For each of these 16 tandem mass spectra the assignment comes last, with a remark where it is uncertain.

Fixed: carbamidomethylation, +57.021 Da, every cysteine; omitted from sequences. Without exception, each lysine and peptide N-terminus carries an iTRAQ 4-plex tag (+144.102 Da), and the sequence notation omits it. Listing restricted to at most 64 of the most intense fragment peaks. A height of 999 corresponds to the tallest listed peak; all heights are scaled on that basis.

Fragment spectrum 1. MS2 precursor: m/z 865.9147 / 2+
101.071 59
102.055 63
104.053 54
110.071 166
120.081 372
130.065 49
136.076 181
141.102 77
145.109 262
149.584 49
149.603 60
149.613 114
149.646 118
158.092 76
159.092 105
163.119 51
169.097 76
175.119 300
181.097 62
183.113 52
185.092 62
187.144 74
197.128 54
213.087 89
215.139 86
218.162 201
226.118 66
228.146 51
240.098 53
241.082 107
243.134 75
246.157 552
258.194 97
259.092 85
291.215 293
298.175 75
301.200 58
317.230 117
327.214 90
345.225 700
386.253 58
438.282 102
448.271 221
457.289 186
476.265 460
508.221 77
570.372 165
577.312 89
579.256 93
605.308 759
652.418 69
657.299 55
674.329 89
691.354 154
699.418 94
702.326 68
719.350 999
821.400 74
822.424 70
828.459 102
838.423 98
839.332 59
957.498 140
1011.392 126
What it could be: not identified
Measured neutral mass: 1729.815 Da

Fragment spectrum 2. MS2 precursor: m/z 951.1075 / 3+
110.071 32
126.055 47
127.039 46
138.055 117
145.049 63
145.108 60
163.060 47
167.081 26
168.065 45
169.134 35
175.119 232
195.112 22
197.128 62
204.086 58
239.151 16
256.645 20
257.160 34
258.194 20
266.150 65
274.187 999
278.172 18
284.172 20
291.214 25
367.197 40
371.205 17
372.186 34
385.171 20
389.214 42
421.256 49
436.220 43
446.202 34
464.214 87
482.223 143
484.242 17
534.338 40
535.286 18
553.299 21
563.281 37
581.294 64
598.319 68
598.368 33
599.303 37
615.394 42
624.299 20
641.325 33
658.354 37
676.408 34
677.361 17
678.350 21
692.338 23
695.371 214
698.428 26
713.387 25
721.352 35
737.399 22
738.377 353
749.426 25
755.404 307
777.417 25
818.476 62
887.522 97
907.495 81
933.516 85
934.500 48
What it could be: no peptide assigned
Measured neutral mass: 2850.301 Da

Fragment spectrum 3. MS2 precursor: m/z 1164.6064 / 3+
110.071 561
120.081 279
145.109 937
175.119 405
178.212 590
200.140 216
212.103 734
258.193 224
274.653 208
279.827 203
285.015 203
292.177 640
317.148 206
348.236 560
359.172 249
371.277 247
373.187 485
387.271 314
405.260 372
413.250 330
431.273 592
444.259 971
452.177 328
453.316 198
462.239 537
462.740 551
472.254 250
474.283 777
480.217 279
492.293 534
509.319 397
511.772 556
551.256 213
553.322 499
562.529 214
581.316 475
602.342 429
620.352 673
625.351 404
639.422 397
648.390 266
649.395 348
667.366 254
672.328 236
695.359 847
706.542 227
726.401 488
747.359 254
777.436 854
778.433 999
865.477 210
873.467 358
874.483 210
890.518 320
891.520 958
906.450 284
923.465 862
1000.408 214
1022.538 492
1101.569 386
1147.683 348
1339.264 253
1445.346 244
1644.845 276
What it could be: none found
Measured neutral mass: 3490.797 Da

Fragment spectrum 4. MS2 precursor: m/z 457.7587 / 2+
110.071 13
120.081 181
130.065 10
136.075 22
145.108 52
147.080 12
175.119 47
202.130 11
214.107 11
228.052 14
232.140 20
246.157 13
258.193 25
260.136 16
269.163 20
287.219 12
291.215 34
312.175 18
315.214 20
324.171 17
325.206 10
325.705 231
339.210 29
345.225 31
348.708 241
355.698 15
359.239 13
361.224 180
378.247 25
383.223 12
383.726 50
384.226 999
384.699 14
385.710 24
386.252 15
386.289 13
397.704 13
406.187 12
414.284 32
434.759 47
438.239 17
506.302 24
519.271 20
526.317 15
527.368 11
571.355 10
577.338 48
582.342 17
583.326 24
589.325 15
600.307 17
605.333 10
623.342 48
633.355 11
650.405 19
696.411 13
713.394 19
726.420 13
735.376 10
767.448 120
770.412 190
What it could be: unidentified
Measured neutral mass: 913.503 Da

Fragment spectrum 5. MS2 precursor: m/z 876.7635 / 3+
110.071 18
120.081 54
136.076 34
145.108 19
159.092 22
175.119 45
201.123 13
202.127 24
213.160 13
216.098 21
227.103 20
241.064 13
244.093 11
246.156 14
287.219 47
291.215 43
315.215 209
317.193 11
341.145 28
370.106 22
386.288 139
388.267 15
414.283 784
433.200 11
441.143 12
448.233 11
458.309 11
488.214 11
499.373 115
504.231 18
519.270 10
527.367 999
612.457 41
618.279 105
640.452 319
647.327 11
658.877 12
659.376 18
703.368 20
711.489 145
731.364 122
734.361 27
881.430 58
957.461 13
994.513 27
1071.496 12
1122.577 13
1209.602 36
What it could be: not identified
Measured neutral mass: 2627.269 Da

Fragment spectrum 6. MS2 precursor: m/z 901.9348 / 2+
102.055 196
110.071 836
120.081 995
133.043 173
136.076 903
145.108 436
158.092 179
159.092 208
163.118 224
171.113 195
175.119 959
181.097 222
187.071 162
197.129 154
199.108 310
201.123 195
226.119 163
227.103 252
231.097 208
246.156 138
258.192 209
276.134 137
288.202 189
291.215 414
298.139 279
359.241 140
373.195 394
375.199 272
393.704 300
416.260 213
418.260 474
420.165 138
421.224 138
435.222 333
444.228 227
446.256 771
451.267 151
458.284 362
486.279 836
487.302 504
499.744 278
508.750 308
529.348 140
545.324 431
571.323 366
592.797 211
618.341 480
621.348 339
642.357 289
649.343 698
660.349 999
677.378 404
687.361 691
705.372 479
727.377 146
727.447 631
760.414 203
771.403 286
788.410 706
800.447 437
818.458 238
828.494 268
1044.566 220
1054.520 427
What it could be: unknown
Measured neutral mass: 1801.855 Da

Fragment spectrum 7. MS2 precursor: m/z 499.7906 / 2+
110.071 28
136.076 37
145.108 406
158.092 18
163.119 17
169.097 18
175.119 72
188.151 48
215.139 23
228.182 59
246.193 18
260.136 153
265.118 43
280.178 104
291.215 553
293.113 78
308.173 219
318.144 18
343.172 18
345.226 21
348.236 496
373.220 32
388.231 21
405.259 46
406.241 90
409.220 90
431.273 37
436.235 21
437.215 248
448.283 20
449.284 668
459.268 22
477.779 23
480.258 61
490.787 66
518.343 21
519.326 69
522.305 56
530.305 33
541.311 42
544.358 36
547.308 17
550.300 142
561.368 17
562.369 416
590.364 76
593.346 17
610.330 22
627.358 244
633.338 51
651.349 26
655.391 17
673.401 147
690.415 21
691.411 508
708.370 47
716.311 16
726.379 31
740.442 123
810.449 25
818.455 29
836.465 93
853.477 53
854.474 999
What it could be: not identified
Measured neutral mass: 997.567 Da

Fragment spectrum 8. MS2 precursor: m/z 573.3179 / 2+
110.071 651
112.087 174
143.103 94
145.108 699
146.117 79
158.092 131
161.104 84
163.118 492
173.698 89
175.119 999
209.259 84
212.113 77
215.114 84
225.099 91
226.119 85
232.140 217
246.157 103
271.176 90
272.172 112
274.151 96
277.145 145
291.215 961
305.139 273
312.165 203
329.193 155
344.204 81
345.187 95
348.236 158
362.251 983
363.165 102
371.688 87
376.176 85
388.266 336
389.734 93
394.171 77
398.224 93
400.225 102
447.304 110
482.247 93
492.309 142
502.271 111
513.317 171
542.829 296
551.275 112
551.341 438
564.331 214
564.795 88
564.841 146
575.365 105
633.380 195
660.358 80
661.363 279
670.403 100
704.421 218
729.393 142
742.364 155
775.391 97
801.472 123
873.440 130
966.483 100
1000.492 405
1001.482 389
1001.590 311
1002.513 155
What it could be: no confident match
Measured neutral mass: 1144.621 Da

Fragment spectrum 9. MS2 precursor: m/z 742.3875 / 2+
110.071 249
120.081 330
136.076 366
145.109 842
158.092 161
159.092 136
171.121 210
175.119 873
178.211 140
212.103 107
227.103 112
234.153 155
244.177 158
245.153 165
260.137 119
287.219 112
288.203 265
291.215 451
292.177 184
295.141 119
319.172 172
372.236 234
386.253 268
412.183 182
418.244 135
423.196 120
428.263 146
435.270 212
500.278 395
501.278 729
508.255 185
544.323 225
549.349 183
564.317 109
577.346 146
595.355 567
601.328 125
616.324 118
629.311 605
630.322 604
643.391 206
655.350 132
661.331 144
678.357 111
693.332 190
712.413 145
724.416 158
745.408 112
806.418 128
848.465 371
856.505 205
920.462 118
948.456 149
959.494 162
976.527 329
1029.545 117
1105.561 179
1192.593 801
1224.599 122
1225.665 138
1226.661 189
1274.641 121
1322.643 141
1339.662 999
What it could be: unidentified
Measured neutral mass: 1482.760 Da

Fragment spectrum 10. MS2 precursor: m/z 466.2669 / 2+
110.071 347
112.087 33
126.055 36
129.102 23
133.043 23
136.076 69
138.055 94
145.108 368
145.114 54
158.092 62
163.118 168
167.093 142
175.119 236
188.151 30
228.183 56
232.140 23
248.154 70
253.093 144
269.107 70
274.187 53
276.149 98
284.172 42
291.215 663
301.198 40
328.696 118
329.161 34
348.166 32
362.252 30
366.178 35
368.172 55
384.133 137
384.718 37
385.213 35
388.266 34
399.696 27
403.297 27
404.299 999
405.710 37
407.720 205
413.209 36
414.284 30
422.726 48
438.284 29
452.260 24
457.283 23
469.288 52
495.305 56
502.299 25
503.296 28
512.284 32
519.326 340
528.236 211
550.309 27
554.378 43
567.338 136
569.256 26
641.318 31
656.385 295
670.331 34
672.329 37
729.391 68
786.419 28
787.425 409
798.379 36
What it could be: unknown
Measured neutral mass: 930.519 Da

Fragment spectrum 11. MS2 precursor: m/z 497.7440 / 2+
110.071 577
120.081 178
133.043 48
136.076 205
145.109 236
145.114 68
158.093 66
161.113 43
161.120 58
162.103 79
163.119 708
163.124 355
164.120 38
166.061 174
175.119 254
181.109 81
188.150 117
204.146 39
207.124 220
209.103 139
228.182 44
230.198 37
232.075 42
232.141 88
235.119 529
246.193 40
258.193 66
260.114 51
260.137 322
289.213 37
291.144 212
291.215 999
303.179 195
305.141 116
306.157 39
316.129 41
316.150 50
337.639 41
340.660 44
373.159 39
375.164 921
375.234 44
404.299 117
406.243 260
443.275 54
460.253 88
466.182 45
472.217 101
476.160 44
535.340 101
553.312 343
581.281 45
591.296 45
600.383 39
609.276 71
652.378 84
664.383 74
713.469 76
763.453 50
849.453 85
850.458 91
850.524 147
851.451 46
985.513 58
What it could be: unidentified
Measured neutral mass: 993.473 Da

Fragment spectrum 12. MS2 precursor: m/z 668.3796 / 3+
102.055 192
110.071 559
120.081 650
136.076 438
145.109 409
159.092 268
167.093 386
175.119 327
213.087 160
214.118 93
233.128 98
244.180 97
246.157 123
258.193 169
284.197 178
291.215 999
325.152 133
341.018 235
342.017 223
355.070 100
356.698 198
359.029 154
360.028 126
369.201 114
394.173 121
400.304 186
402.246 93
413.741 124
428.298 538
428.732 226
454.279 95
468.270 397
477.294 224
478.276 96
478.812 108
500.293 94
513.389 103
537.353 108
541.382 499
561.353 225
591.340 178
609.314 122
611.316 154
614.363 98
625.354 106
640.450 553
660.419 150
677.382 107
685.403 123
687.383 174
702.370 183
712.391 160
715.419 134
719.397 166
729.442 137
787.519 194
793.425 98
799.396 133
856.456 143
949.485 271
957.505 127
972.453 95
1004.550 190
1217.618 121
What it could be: unidentified
Measured neutral mass: 2002.117 Da

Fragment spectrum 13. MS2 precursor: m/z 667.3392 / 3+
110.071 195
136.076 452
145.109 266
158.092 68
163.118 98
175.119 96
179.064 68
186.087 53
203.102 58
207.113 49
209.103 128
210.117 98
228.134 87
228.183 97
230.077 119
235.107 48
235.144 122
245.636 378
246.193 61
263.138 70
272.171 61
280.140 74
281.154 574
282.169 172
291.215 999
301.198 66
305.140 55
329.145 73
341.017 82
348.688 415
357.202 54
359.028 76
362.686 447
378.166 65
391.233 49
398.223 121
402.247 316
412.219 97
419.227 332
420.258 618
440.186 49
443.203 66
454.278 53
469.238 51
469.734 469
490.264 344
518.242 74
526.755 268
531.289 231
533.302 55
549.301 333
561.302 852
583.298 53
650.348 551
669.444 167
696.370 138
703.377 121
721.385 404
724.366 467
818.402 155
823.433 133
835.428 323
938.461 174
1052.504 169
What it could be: not identified
Measured neutral mass: 1998.996 Da

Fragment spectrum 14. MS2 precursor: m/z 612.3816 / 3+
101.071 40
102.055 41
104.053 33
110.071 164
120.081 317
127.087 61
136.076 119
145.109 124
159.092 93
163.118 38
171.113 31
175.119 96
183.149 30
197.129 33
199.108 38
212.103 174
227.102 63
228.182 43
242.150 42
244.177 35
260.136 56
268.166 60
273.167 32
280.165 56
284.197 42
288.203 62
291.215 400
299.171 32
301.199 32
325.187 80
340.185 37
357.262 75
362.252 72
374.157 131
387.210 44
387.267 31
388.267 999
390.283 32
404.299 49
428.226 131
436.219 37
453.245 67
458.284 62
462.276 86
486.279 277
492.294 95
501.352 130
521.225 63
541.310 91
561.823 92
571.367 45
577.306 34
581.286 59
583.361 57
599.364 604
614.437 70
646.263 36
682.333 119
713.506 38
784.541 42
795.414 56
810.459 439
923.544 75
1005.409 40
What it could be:
1) GALGGPRGLQGRALVLR: 0.35
2) other: 0.65
Measured neutral mass: 1834.123 Da
Fragment annotation: 175.119: y1; 288.203: y2; 387.267: y3; 273.167: b2; 810.459: b8; 923.544: b9; 462.276: b9++; 101.071: Imm-Q; 145.109: cleaved tag

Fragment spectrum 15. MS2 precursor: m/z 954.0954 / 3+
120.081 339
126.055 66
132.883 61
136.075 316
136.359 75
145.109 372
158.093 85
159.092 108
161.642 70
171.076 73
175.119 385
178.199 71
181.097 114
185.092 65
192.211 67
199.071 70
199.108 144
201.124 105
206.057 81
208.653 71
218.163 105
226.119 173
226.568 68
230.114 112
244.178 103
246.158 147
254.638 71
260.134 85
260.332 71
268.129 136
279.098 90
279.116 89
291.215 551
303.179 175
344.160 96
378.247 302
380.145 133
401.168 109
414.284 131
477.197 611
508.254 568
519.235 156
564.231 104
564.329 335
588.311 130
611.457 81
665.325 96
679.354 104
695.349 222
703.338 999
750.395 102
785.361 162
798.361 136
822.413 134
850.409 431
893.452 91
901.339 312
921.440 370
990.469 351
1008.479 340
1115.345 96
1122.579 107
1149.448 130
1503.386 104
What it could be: unidentified
Measured neutral mass: 2859.264 Da

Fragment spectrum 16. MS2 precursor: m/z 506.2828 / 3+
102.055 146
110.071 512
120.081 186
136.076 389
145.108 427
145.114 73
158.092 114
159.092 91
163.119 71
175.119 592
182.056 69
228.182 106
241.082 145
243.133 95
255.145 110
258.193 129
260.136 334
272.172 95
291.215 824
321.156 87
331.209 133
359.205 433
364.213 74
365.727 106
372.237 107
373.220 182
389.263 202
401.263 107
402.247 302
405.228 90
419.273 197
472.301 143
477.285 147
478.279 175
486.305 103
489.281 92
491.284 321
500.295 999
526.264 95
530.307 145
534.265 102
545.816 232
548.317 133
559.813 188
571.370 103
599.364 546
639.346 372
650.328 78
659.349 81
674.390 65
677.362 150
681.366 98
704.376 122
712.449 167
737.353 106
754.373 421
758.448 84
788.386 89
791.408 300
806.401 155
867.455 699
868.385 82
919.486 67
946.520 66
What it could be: unidentified
Measured neutral mass: 1515.827 Da

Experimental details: The biological source of the sample is Mus musculus. Cmtm4 knockout mice made by CRISPR-Cas9 show male infertility. Sperm proteins from pooled knockout and wild-type mice were compared by iTRAQ-labelled quantitative proteomics. Sample details: material: sperm; itraq mix: Cmtm4 knockout and wild type. The protease here was trypsin. Spectra from Q Exactive.